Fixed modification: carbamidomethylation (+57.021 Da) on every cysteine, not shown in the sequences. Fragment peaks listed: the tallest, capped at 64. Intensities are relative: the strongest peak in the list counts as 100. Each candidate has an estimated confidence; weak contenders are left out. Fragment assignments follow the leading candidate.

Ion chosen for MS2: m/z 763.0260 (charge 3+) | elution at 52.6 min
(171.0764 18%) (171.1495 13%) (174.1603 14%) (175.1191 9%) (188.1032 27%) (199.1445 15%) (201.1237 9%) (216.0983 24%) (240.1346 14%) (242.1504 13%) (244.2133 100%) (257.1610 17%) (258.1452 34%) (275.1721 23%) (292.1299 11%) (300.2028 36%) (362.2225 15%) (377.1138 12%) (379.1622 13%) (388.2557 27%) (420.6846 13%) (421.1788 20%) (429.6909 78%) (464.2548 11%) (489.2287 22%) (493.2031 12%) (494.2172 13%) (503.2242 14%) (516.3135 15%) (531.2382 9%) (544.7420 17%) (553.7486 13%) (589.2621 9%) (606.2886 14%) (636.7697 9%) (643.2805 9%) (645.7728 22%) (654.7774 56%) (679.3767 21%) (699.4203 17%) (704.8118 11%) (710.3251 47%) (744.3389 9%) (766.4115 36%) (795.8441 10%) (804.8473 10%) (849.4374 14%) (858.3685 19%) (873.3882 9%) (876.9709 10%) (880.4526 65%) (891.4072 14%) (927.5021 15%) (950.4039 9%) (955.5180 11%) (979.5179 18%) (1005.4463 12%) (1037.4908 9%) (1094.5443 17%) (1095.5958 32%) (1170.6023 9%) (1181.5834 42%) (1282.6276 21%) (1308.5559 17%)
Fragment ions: 188.1032 a2; 216.0983 b2; 242.1504 internal QI; 257.1610 y2-H2O; 258.1452 y2-NH3; 275.1721 y2; 292.1299 internal YQ; 379.1622 internal SYQ; 388.2557 y3; 420.6846 b7-H2O++; 421.1788 b7-NH3++; 429.6909 b7++; 493.2031 internal NSYQ; 494.2172 b8-H2O++; 503.2242 b8++; 516.3135 y4; 544.7420 b9-H2O++; 553.7486 b9++; 589.2621 b5-NH3; 606.2886 b5; 645.7728 b11-H2O++; 654.7774 b11++; 679.3767 y5; 766.4115 y6; 795.8441 b14-H2O++; 804.8473 b14++; 858.3685 b7; 880.4526 y7; 950.4039 b16++; 979.5179 y8; 1005.4463 b8; 1094.5443 y9; 1181.5834 y10; 1282.6276 y11; 1308.5559 b11
Peptide: NTKFDHDFTSDVNSYQIQK
Reliability: 99%
Modified residues: none; Elemental formula: C100H147N27O35; Monoisotopic mass: 2286.0553 Da; Intensity explained: 60%; Backbone bonds with an ion: 13 of 18; Source protein: Gal/GalNAc lectin light subunit (EHI_148790, C4LT47); Organism: Entamoeba histolytica; Neutral mass: 2286.056 Da

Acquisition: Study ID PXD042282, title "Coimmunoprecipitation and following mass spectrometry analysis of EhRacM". The sample is from Entamoeba histolytica HM-1:IMSS. Sample details: strain: HM-1:IMSS; material: trophozoites; genotype: empty vector (pEhEx-HA mock); treatment: DSP crosslinking; medium: BIS medium; extract: anti-HA co-immunoprecipitation eluate. The sample was digested using trypsin. The instrument used was Orbitrap Fusion Lumos.